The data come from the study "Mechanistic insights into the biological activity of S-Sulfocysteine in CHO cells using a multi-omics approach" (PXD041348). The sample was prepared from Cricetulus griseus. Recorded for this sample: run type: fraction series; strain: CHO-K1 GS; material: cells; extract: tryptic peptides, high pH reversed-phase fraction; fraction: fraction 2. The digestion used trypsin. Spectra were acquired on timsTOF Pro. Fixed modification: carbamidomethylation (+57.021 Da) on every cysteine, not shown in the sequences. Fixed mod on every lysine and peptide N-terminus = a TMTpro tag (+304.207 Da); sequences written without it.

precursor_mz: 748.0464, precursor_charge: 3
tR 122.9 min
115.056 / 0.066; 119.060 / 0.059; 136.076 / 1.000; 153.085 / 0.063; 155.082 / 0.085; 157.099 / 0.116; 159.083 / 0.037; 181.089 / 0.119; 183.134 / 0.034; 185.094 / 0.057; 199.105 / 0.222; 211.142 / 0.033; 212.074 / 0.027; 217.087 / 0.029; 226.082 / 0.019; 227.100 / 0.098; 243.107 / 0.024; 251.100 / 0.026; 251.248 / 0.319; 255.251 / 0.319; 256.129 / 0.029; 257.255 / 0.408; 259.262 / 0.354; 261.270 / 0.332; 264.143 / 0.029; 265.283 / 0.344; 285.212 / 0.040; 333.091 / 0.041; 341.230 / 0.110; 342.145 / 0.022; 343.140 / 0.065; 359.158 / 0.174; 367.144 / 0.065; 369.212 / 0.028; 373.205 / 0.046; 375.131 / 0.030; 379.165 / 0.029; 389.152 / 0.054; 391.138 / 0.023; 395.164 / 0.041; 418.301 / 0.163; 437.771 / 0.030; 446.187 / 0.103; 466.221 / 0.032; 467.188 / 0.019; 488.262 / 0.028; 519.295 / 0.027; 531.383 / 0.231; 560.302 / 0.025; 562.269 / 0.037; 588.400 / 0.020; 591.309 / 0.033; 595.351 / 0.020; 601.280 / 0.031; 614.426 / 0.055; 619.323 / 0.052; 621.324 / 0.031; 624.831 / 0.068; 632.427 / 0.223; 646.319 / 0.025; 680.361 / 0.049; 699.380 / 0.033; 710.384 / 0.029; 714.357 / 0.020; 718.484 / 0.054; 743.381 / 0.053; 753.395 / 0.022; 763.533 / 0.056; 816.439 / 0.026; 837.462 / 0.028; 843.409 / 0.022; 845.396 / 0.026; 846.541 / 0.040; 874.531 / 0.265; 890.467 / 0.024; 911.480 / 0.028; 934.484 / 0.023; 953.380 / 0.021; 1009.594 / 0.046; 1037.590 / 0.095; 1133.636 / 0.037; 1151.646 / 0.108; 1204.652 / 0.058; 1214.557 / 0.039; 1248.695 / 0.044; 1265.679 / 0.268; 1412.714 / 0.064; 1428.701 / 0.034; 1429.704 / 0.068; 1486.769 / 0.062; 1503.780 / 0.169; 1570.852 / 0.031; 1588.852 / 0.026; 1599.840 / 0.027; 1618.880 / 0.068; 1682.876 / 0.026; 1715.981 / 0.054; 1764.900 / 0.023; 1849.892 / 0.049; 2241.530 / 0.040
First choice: IITNQYNNPTGLYSPEN
Match probability: 0.99
Next best: none
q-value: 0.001; Neutral mass: 2241.117 Da; Peptide ends: one end was not made by the enzyme
Assignments: Imm-Y (136.076), b8 (1265.679), b5 (874.531), b2 (531.383), b3 (632.427), y3 (359.158), b11-NH3 (1503.780), b1 (418.301), b7 (1151.646), y4 (446.187), b6 (1037.590), b3-H2O (614.426), a6 (1009.594), a5 (846.541), b7-H2O (1133.636), PTG internal (256.129), PTGL internal (369.212)